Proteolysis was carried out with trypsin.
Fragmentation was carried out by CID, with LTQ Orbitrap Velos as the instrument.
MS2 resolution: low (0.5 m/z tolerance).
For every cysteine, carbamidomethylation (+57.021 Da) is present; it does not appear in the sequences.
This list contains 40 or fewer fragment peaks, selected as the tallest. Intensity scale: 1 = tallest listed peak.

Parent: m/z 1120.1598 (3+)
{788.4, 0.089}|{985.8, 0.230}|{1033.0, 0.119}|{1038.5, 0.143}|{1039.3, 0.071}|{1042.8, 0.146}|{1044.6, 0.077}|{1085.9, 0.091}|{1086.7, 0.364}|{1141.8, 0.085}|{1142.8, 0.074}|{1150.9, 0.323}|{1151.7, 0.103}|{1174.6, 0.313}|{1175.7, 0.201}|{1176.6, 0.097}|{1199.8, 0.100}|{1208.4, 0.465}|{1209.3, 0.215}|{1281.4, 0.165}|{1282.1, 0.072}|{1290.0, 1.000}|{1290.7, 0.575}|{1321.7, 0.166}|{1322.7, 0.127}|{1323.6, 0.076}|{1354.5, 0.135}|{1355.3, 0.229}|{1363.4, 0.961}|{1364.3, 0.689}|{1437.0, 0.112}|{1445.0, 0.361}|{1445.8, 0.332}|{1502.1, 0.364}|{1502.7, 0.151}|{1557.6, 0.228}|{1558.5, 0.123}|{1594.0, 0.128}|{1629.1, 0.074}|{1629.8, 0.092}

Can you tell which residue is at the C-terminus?
Residue: arginine (R).

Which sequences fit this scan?
1. LDQNYFYDESNSREEFFGSNQWEQVAR, firm

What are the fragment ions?
1290.0 y21++; 1363.4 y22++; 1208.4 y20++; 1502.1 y24++; 1445.0 y23++; 1150.9 y19++; 1174.6 y10+; 985.8 y16++; 1175.7 y10+ isotope; 1321.7 y11+; 1042.8 y17++; 1322.7 y11+ isotope; 1085.9 y18++; 788.4 y6+; 1044.6 y25+++

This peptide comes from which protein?
5-deoxy-glucuronate isomerase (mhp151, Q601Q0, Mesomycoplasma hyopneumoniae), residues 113 to 139.

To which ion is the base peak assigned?
The ion at m/z 1290.0 is y21++, corresponding to the last 21 residues (YDESNSREEFFGSNQWEQVAR), charge 2+.

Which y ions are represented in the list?
y6, y10, y11, y16, y17, y18, y19, y20, y21, y22, y23, y24 and y25.

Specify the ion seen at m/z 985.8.
The ion at m/z 985.8 is y16++, corresponding to the last 16 residues (SREEFFGSNQWEQVAR), charge 2+.